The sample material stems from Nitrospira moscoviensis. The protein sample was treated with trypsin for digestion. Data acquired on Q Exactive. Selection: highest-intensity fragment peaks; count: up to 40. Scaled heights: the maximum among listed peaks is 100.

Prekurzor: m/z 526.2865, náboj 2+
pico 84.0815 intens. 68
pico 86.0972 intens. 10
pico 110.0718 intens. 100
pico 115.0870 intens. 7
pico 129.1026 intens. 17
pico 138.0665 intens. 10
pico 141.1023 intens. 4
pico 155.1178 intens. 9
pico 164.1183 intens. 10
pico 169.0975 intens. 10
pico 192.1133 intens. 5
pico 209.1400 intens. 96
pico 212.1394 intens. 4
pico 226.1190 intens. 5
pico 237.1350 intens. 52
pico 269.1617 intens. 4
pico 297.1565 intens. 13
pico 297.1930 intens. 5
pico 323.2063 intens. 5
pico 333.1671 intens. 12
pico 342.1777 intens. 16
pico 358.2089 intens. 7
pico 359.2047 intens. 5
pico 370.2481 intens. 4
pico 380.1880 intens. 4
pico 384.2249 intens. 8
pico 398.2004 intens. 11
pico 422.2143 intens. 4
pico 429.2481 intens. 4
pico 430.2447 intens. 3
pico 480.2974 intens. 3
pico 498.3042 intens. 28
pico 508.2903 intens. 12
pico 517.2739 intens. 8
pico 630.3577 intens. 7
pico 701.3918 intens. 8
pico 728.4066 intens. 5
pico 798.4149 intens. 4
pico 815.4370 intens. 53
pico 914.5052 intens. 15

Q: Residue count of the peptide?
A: The peptide has 10 residues.

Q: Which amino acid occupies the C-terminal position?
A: S = serine.

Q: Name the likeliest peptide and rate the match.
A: HVNALSAPRS
Confidence: near certain

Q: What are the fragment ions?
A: [(359.2047, "y3 +PRS"), (430.2447, "y4 +A"), (517.2739, "y5 +S"), (630.3577, "y6 +L"), (701.3918, "y7 +A"), (815.4370, "y8 +N"), (914.5052, "y9 +V"), (237.1350, "b2 +HV"), (422.2143, "b4 +NA"), (342.1777, "y3-NH3"), (798.4149, "y8-NH3"), (333.1671, "b3-H2O"), (209.1400, "a2"), (141.1023, "int. AP-CO"), (169.0975, "int. AP"), (86.0972, "Imm-L/I"), (110.0718, "Imm-H")]

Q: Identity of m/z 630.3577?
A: The annotation at m/z 630.3577 is y6, which stands for the last 6 residues (LSAPRS), charge 1+.